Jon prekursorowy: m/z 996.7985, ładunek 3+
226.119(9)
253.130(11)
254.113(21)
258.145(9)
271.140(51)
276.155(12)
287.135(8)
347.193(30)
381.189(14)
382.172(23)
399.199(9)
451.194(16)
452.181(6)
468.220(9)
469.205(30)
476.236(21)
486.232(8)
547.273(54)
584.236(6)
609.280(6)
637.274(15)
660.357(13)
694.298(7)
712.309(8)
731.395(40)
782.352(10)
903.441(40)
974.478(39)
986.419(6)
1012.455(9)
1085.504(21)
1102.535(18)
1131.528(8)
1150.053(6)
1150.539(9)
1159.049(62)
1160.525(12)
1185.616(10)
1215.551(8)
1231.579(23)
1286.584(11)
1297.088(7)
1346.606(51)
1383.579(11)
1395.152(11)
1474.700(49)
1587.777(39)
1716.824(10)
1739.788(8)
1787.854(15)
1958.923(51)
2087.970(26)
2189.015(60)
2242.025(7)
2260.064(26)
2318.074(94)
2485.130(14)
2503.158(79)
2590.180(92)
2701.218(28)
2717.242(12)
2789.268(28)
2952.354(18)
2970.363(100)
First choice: QAAQSWGATEGNAELKDEQAGDAIAEAEK
Confidence: 99%
Next best: none close
Mods: none
Intensity explained: 78%
Source protein: Hyaluronan/mRNA-binding protein domain-containing protein (BJF96_g4464, A0A2J8E6J3)
Position in protein: 124-152
Protein's organism: Verticillium dahliae
Neutral mass: 2987.374 Da
Stretches of unproven order: Q1-A2, G11-N12, G21-D22, E28-K29
Peak assignments: b3-H2O 253.130, b3-NH3 254.113, y2-H2O 258.145, b3 271.140, y2 276.155, int. AQS 287.135, y3 347.193, b4-H2O 381.189, b4-NH3 382.172, b4 399.199, b5-H2O 468.220, b5-NH3 469.205, y4 476.236, b5 486.232, y5 547.273, y6 660.357, b7-NH3 712.309, y7 731.395, b8-H2O 782.352, y9 903.441, y10 974.478, b10-H2O 1012.455, y11-NH3 1085.504, y11 1102.535, y23-NH3++ 1150.539, y23++ 1159.049, y12 1231.579, y25-H2O++ 1286.584, y13 1346.606, b14-H2O 1383.579, y27++ 1395.152, y14 1474.700, y15 1587.777, y16 1716.824, b17-H2O 1739.788, y17 1787.854, y19 1958.923, y20 2087.970, y21 2189.015, y22-H2O 2242.025, y22 2260.064, y24-H2O 2485.130, y24 2503.158, y25 2590.180, y26-NH3 2701.218, y27 2789.268

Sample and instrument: Sample organism: Verticillium dahliae JR2. Sample details: strain: JR2; material: mycelium; medium: simulated xylem medium; time: 2 days; extract: GFP pull-down eluate. For digestion, trypsin was used. Acquisition instrument: Q Exactive HF. These are deconvoluted peaks, so an ion of higher charge, the precursor included, can appear at its 1+ m/z.